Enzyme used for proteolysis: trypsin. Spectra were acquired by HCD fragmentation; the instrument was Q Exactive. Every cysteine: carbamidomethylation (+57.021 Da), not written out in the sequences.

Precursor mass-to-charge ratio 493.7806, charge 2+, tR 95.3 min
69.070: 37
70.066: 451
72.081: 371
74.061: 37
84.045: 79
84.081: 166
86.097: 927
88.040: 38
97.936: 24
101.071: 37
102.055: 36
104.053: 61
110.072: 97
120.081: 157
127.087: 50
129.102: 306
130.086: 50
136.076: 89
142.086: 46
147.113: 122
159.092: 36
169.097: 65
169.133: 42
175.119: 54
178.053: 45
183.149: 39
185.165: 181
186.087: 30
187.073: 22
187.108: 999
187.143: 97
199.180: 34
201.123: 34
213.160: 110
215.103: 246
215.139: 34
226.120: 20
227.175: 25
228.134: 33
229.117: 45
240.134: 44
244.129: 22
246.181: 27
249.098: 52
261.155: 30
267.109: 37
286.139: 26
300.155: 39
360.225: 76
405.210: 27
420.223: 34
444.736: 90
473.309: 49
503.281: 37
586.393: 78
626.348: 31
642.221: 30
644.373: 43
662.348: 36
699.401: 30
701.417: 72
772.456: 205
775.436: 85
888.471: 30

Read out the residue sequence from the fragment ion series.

The neutral mass of the precursor (m/z 493.7806, 2+) is 985.547 Da.

We read the y series from the C-terminus, starting from water plus a proton (19.018):
y1 147.113: +128.095 = K
y2 246.181: +99.068 = V
y3 360.225: +114.044 = N
y4 473.309: +113.084 = L/I
y5 586.393: +113.084 = L/I
y6 701.417: +115.024 = D
y7 772.456: +71.039 = A
Last y -> MH+ (whole peptide): 214.10 = a gap consistent with D + V

Take a proton (1.007) as the start and read the b series from the N-terminus:
b2 215.103: +214.096 = a gap consistent with D + V
b3 286.139: +71.036 = A

Reading, N- to C-terminus: <214.096>ADLLNVK (unresolved stretches are given as masses). Leu and Ile weigh the same, so both are written L.

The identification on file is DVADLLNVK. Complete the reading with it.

214.096: DV, 214.095 by calculation
The whole peptide comes to 985.544 Da, against 985.547 measured.

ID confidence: very strong
Fragment matches: 72.081 Imm-V; 84.081 Imm-K-NH3; 86.097 Imm-L/I; 88.040 a1+; 129.102 y1-H2O+; 130.086 y1-NH3+; 147.113 y1+; 187.073 int AD; 187.108 a2+; 199.180 int LL-CO; 201.123 int DL-CO; 215.103 b2+; 227.175 int LL; 228.134 int LN; 229.117 int DL; 246.181 y2+; 286.139 b3+; 300.155 int ADL; 360.225 y3+; 473.309 y4+; 586.393 y5+; 701.417 y6+; 772.456 y7+